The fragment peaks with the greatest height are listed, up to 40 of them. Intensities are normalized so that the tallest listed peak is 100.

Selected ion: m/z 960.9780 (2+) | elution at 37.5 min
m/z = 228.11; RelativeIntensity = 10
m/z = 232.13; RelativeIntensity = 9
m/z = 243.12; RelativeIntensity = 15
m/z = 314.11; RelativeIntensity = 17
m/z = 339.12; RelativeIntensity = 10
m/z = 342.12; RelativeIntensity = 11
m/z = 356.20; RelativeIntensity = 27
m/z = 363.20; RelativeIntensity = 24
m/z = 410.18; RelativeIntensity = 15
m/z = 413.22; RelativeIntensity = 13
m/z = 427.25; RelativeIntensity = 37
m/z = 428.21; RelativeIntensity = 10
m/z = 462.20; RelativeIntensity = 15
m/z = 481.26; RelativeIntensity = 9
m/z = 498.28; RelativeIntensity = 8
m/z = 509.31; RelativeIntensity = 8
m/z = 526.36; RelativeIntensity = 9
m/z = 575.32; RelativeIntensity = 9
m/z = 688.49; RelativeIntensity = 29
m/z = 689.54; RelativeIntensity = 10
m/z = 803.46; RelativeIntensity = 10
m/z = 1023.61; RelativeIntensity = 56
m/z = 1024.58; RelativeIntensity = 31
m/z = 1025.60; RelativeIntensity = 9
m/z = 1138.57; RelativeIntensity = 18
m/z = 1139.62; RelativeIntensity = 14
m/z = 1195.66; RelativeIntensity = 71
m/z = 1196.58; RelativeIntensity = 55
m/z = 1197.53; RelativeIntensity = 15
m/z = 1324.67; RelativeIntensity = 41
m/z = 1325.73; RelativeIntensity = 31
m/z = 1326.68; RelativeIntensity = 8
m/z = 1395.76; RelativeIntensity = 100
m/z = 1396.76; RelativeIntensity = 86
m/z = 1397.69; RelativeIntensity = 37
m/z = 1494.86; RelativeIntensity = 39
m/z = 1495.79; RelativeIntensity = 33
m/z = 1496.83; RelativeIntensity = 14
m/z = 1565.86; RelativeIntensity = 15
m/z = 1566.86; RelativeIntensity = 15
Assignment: LNQAVAEGN(deam)GYDLLVMGR (95%)
Mods: deamidation on N9
Theoretical neutral mass: 1919.9411 Da
Precursor error: +0.2 ppm
Precursor neutral mass: 1919.941 Da
Residues the ladder does not order: L1-N2, G10-Y11, G17-R18
Fragment assignments: 232.13 = y2, 363.20 = y3, 462.20 = y4, 575.32 = y5, 688.49 = y6, 803.46 = y7, 1023.61 = y9, 1138.57 = y10, 1195.66 = y11, 1324.67 = y12, 1395.76 = y13, 1494.86 = y14, 1565.86 = y15, 228.11 = b2, 356.20 = b3, 427.25 = b4, 526.36 = b5, 339.12 = b3-NH3, 410.18 = b4-NH3, 509.31 = b5-NH3, 498.28 = a5, 428.21 = b4 isotope, 689.54 = y6 isotope, 1024.58 = y9 isotope, 1139.62 = y10 isotope, 1196.58 = y11 isotope, 1325.73 = y12 isotope, 1396.76 = y13 isotope, 1495.79 = y14 isotope, 1566.86 = y15 isotope

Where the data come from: Proteolysis was carried out with trypsin. Tandem mass spectra were obtained on Orbitrap Fusion Lumos by means of HCD fragmentation. Fragment m/z values are accurate only to about 0.5.